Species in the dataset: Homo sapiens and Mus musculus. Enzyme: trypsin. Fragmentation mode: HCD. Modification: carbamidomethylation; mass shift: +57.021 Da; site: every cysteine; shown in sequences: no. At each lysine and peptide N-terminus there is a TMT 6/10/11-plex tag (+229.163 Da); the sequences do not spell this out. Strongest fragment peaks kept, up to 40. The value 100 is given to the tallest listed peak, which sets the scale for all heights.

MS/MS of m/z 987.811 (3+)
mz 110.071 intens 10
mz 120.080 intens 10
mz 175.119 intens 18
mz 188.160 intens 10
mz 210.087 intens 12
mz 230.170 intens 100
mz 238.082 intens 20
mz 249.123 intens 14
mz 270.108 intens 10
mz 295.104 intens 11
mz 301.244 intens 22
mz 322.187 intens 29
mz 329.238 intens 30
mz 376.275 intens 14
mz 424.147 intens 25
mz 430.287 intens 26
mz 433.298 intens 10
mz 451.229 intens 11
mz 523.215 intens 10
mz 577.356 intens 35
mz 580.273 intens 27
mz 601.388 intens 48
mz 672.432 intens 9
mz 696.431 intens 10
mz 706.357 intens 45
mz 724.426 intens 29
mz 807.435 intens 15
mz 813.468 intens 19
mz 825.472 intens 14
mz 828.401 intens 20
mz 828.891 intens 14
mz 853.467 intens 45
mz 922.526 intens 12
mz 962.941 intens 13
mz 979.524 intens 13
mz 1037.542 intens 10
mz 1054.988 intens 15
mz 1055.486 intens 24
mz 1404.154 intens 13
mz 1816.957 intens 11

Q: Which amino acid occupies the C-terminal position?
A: Arginine (R).

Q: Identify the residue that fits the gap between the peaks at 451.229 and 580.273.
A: Spacing 129.044 -> glutamate (E), residue mass 129.043.

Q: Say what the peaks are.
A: 230.17: cleaved tag; 853.47: b5; 706.36: y10²⁺; 577.36: b3; 329.24: b1; 322.19: y2; 724.43: b4; 580.27: y4; 430.29: b2; 1055.49: y17²⁺+i; 301.24: a1; 175.12: y1; 1054.99: y17²⁺; 825.47: a5; 249.12: int. TF; 962.94: y15²⁺; 451.23: y3; 270.11: int. PGD; 696.43: a4; 120.08: imm. F; 1037.54: b7

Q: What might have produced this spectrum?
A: VTFFEPSPGDEN(deam)GTSNKDEEFR (prob. 0.90)

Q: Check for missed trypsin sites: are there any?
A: The missed-cleavage count is 1, with no cut after K17.

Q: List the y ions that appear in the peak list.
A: y1, y2, y3, y4, y10, y15 and y17.

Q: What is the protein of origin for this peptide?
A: Double-stranded RNA-binding protein Staufen homolog 1 (Stau1, Q9Z108, Mus musculus), residues 293 to 314.